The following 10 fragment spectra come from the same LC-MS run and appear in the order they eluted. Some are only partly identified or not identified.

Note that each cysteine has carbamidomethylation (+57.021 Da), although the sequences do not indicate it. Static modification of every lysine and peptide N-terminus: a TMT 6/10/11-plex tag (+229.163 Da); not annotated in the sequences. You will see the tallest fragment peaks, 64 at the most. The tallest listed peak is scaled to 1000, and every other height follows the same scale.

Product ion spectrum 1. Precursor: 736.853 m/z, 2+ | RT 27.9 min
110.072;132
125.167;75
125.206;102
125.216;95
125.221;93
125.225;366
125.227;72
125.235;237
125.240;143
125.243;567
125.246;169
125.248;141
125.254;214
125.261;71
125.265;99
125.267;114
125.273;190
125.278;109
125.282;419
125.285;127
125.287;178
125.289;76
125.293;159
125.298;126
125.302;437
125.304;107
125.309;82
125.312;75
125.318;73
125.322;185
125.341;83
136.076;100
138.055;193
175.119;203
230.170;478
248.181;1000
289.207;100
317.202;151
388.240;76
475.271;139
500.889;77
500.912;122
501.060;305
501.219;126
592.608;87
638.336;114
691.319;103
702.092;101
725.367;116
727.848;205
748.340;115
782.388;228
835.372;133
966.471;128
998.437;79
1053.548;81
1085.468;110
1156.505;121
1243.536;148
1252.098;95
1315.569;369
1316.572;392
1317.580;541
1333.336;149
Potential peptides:
1. SASYSGPSMGGSR, probability 99%
Monoisotopic mass: 1471.6928 Da; Cleavages seen: 8 of 12; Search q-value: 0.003; Peptide ends: one end was not made by the enzyme
Fragment annotation: 175.119: y1, 691.319: y7, 748.340: y8, 835.372: y9, 998.437: y10, 1085.468: y11, 1156.505: y12, 317.202: b1, 388.240: b2, 475.271: b3, 638.336: b4, 725.367: b5, 782.388: b6, 966.471: b8, 289.207: a1, 727.848: prec-H2O++, 136.076: imm(Y), 230.170: intact tag

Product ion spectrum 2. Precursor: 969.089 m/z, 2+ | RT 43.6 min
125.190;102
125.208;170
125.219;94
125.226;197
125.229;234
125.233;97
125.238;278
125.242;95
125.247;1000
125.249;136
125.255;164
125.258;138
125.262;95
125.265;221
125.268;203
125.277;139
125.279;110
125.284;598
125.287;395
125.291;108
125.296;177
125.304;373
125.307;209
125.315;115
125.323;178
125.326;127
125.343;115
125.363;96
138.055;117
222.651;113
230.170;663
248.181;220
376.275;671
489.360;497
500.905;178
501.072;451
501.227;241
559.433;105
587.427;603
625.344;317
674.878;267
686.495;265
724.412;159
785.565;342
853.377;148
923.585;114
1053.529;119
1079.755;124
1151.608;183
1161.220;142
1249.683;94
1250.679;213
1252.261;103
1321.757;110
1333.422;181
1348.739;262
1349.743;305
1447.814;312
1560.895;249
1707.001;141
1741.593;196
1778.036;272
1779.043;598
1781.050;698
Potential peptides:
1. KVVGCSCVVIK via the M+1 peak, probability 99%
Monoisotopic mass: 1935.1618 Da; Cleavages seen: 7 of 10; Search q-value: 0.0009; Protein match: 40S ribosomal protein S12 (rps12, A0A8C4ZUE8); Species: Gadus morhua
Fragment annotation: 376.275: y1, 489.360: y2, 1151.608: y8, 1250.679: y9, 1349.743: y10, 587.427: b1, 686.495: b2, 785.565: b3, 1249.683: b7, 625.344: b7++, 1348.739: b8, 674.878: b8++, 1447.814: b9, 724.412: b9++, 1560.895: b10, 559.433: a1, 230.170: intact tag

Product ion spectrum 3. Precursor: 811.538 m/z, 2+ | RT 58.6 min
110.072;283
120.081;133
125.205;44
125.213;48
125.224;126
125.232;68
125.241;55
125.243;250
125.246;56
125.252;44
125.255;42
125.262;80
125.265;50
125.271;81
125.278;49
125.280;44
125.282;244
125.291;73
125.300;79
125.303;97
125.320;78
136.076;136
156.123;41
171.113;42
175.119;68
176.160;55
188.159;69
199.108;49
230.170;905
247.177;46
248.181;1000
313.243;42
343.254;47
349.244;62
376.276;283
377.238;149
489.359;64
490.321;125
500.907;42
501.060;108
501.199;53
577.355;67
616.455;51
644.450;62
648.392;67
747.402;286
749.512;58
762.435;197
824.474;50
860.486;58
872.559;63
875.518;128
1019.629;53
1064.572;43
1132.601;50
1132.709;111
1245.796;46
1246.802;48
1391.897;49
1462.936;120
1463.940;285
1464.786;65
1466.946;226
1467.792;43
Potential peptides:
1. GKVEFLLK via the M+1 peak, probability 60%
Fragment annotation: 376.276: y1, 489.359: y2, 749.512: y4, 644.450: b2, 872.559: b4, 1019.629: b5, 1132.709: b6, 1245.796: b7, 616.455: a2, 120.081: imm(F), 230.170: intact tag, 1246.802: b7 13C

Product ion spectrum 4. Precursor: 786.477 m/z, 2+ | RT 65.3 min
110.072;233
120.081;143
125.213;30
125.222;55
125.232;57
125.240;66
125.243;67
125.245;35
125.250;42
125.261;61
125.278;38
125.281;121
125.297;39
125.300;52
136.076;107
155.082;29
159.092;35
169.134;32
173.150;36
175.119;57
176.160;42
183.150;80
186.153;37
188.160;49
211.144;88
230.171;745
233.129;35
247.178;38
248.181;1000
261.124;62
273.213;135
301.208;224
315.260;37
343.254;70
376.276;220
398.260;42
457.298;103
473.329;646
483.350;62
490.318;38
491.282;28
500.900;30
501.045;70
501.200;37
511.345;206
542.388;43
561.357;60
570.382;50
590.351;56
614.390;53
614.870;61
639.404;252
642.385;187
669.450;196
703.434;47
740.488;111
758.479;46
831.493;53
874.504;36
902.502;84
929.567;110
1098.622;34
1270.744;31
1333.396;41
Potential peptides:
1. APLMPYPVPK via the M+1 peak, probability 99%
Monoisotopic mass: 1569.9359 Da; Cleavages seen: 7 of 9; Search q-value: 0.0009
Fragment annotation: 376.276: y1, 473.329: y2, 669.450: y4, 929.567: y6, 1270.744: y9, 301.208: b1, 398.260: b2, 511.345: b3, 642.385: b4, 902.502: b6, 1098.622: b8, 273.213: a1, 483.350: a3, 614.390: a4, 874.504: a6, 136.076: imm(Y), 230.171: intact tag

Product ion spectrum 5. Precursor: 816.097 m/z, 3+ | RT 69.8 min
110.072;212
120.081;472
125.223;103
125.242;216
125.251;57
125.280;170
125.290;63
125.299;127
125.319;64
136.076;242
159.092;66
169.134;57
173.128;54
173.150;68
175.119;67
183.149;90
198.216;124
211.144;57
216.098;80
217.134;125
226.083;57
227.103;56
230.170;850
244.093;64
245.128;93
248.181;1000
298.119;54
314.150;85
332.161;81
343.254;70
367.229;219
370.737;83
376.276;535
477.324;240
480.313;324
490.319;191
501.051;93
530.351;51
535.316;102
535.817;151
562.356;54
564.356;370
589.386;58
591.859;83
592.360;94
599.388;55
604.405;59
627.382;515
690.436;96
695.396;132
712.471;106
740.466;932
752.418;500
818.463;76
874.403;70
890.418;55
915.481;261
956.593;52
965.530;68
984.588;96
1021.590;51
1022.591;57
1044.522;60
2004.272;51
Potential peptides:
1. HLFLPFSSQNEYGMSTK via the M+2 peak, probability 98%
Monoisotopic mass: 2443.2612 Da; Cleavages seen: 12 of 16; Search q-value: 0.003
Fragment annotation: 376.276: y1, 477.324: y2, 564.356: y3, 695.396: y4, 752.418: y5, 915.481: y6, 1044.522: y7, 367.229: b1, 480.313: b2, 627.382: b3, 740.466: b4, 370.737: b4++, 984.588: b6, 599.388: a3, 712.471: a4, 956.593: a6, 183.149: internal LP-CO, 211.144: internal LP, 216.098: internal SQ, 217.134: internal PF-CO, 226.083: internal NE-H2O, 244.093: internal NE, 245.128: internal PF, 314.150: internal PFS-H2O, 332.161: internal PFS, 110.072: imm(H), 120.081: imm(F), 136.076: imm(Y), 230.170: intact tag

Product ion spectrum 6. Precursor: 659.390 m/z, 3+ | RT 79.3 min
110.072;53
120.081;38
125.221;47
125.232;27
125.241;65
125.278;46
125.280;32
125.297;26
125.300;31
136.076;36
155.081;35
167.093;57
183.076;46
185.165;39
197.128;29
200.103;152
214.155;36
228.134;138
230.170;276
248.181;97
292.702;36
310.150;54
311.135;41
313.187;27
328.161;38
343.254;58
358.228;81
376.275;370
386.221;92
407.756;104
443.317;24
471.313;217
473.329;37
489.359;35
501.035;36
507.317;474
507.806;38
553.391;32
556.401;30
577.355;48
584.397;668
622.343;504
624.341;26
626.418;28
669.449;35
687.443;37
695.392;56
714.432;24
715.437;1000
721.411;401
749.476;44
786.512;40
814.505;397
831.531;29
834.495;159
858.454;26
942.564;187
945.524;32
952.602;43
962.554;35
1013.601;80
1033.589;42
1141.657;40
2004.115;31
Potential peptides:
1. QLLMVQAQLVDMK via the M+1 peak, probability 99%
Monoisotopic mass: 1974.1412 Da; Cleavages seen: 12 of 12; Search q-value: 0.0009; Protein match: Myosin-9 (myh9b, A0A8C5AF07); Species: Gadus morhua
Fragment annotation: 376.275: y1, 507.317: y2, 622.343: y3, 721.411: y4, 834.495: y5, 962.554: y6, 1033.589: y7, 358.228: b1, 471.313: b2, 584.397: b3, 715.437: b4, 814.505: b5, 942.564: b6, 1013.601: b7, 1141.657: b8, 945.524: y6-NH3, 443.317: a2, 556.401: a3, 687.443: a4, 786.512: a5, 200.103: internal QA, 228.134: internal VQ, 313.187: internal AQL, 328.161: internal QAQ, 230.170: intact tag

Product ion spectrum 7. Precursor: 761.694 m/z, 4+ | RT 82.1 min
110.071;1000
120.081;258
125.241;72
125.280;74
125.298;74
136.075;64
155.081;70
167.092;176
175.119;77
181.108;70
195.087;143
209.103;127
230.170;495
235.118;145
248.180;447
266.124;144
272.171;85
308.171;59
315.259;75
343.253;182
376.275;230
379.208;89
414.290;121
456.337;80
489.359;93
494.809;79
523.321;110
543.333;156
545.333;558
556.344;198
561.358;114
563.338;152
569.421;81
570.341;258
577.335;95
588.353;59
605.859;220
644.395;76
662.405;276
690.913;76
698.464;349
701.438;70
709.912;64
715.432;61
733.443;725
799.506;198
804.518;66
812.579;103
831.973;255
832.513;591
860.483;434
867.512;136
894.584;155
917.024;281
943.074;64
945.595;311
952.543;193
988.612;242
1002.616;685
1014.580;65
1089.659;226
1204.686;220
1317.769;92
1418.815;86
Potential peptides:
1. LAFTAVLGHALGPFTIDTPVKYPR via the M+1 peak, probability 99%
Monoisotopic mass: 3041.7472 Da; Cleavages seen: 19 of 23; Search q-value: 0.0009; Protein match: C1q domain-containing protein (A0A8C4ZTP5); Species: Gadus morhua
Fragment annotation: 175.119: y1, 272.171: y2, 988.612: y6, 494.809: y6++, 1089.659: y7, 545.333: y7++, 1204.686: y8, 1317.769: y9, 1418.815: y10, 709.912: y10++, 831.973: y12++, 860.483: y13++, 917.024: y14++, 952.543: y15++, 343.253: b1, 414.290: b2, 561.358: b3, 662.405: b4, 733.443: b5, 832.513: b6, 945.595: b7, 1002.616: b8, 570.341: b9++, 605.859: b10++, 690.913: b12++, 644.395: b4-H2O, 715.432: b5-H2O, 315.259: a1, 804.518: a6, 155.081: internal GP, 167.092: internal GH-CO, 181.108: internal HA-CO, 195.087: internal GH, 209.103: internal HA, 266.124: internal GHA, 308.171: internal LGH, 379.208: internal LGHA, 110.071: imm(H), 120.081: imm(F), 136.075: imm(Y), 230.170: intact tag

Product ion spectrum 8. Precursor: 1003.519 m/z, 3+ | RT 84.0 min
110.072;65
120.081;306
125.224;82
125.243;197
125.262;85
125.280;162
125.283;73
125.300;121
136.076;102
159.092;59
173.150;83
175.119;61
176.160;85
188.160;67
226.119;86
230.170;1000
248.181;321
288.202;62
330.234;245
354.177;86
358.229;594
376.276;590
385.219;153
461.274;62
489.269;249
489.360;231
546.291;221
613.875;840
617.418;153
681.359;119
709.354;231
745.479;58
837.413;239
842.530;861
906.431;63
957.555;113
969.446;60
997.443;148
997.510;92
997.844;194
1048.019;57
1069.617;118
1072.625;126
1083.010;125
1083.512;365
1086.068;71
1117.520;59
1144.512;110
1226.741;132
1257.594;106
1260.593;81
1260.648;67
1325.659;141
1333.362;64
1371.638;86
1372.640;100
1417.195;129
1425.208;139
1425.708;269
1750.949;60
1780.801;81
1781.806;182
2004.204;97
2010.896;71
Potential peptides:
1. QMGYQCFLNFFDLRDPQQIK via the M+2 peak, probability 98%
Monoisotopic mass: 3005.5297 Da; Cleavages seen: 16 of 19; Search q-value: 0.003; Protein match: Eukaryotic translation initiation factor 3 subunit I (EIF3I, A0A8C4Z0L6); Species: Gadus morhua
Fragment annotation: 376.276: y1, 489.360: y2, 617.418: y3, 745.479: y4, 842.530: y5, 957.555: y6, 1226.741: y8, 613.875: y8++, 358.229: b1, 489.269: b2, 546.291: b3, 709.354: b4, 837.413: b5, 997.443: b6, 1144.512: b7, 1257.594: b8, 1371.638: b9, 1780.801: b12, 1083.010: b15++, 330.234: a1, 461.274: a2, 681.359: a4, 969.446: a6, 226.119: internal PQ, 354.177: internal PQQ, 385.219: internal DLR, 120.081: imm(F), 136.076: imm(Y), 230.170: intact tag, 1083.512: b15++ 13C, 1372.640: b9 13C, 1781.806: b12 13C

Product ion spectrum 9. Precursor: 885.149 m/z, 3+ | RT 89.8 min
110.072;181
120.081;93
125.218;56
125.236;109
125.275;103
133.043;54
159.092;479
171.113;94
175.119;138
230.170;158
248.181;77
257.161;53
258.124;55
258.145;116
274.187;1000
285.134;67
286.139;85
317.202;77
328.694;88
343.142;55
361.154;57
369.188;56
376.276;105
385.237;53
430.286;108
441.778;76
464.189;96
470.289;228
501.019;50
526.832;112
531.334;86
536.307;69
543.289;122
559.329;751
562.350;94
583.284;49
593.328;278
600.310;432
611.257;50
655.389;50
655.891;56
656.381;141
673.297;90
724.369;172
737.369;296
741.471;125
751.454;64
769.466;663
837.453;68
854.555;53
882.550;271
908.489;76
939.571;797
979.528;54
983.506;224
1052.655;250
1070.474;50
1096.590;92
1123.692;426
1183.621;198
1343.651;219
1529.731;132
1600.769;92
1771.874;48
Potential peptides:
1. SLEPLLGLAWCSLVFHGPGDVR via the M+1 peak, probability 99%
Monoisotopic mass: 2651.4097 Da; Cleavages seen: 18 of 21; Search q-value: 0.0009; Protein match: Paraoxonase (A0A8C4Z960); Species: Gadus morhua
Fragment annotation: 175.119: y1, 274.187: y2, 543.289: y5, 600.310: y6, 737.369: y7, 369.188: y7++, 983.506: y9, 1096.590: y10, 1183.621: y11, 1343.651: y12, 1529.731: y13, 1600.769: y14, 317.202: b1, 430.286: b2, 559.329: b3, 656.381: b4, 769.466: b5, 882.550: b6, 939.571: b7, 1052.655: b8, 1123.692: b9, 257.161: y2-NH3, 583.284: y6-NH3, 751.454: b5-H2O, 531.334: a3, 741.471: a5, 854.555: a6, 171.113: internal LG, 258.124: internal AW, 285.134: internal FH, 343.142: internal CSL-H2O, 361.154: internal CSL, 110.072: imm(H), 120.081: imm(F), 133.043: imm(C(cam)), 159.092: imm(W), 230.170: intact tag

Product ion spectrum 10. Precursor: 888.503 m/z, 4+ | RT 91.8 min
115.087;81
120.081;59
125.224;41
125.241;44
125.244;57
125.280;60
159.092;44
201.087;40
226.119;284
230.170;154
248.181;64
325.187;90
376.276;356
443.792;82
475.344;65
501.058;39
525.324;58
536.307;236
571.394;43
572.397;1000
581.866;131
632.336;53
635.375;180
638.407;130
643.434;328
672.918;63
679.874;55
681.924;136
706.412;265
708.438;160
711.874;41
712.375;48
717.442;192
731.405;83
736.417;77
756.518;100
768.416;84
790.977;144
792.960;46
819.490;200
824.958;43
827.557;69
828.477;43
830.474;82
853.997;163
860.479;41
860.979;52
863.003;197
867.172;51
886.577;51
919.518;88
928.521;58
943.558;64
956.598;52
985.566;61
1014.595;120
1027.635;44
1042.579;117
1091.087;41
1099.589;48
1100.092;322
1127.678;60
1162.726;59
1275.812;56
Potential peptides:
1. LKADYIISAFGSMLDDPQVAEALAPVK via the M+1 peak, probability 98%
Monoisotopic mass: 3548.9773 Da; Cleavages seen: 20 of 26; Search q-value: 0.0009
Fragment annotation: 376.276: y1, 475.344: y2, 572.397: y3, 643.434: y4, 756.518: y5, 827.557: y6, 956.598: y7, 1027.635: y8, 886.577: b4, 443.792: b4++, 525.324: b5++, 1162.726: b6, 581.866: b6++, 1275.812: b7, 638.407: b7++, 681.924: b8++, 717.442: b9++, 790.977: b10++, 819.490: b11++, 863.003: b12++, 928.521: b13++, 1042.579: b15++, 1100.092: b16++, 672.918: b8-H2O++, 708.438: b9-H2O++, 853.997: b12-H2O++, 919.518: b13-H2O++, 1091.087: b16-H2O++, 201.087: internal AE, 226.119: internal PQ, 325.187: internal PQV, 120.081: imm(F), 230.170: intact tag

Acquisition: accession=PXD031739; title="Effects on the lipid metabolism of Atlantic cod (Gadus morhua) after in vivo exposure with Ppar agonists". The biological material was derived from Gadus morhua. Juvenile male Atlantic cod were injected with the Ppar agonists WY-14,643 or GW501516 at low and high dose, or with solvent control. Liver proteomics with TMT 10-plex labelling was used to study effects on lipid metabolism. Liver lysed in urea, trypsin digested, TMT 10-plex labelled, high-pH reversed-phase fractionated into 8 fractions, 2-hour nano-LC gradient, Q Exactive HF. Sample conditions: material: liver. Peptides were generated by digestion with trypsin. Ion dissociation was performed by HCD.